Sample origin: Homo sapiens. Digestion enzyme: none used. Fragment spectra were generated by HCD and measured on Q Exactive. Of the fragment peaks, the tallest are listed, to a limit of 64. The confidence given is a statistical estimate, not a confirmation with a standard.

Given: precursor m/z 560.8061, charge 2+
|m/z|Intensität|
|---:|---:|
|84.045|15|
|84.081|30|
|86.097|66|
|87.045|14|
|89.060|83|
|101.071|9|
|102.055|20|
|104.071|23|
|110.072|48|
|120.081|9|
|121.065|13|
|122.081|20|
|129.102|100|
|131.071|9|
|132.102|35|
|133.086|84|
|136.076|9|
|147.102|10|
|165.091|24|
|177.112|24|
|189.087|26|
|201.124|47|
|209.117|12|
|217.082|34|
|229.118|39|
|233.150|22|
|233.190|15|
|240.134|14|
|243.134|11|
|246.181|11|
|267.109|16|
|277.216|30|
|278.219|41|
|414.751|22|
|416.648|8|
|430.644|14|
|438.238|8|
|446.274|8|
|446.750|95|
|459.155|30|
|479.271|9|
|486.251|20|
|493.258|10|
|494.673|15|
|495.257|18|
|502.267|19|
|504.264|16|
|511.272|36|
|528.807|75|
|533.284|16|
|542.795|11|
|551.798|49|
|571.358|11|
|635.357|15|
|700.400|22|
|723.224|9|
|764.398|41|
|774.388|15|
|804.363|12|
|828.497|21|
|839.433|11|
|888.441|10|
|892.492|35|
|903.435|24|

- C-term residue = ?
  Leucine or isoleucine, L/I.

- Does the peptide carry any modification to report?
  Yes, the peptide bears oxidation on M5.

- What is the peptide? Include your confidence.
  {"VEKEM(ox)RVTL": "firm"}

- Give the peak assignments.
  84.045 = Imm-E-H2O | 84.081 = Imm-K-NH3 | 86.097 = Imm-L/I | 102.055 = Imm-E | 132.102 = y1+ | 201.124 = a2+ | 229.118 = b2+ | 233.150 = y2+ | 414.751 = y7-CH4SO++ | 438.238 = y7-NH3++ | 446.750 = y7++ | 479.271 = y8-CH4SO++ | 486.251 = b4+ | 495.257 = b8++ | 502.267 = y8-H2O++ | 511.272 = y8++ | 528.807 = parent-CH4SO++ | 551.798 = parent-H2O++ | 571.358 = y5-CH4SO+ | 635.357 = y5+ | 700.400 = y6-CH4SO+ | 764.398 = y6+ | 828.497 = y7-CH4SO+ | 892.492 = y7+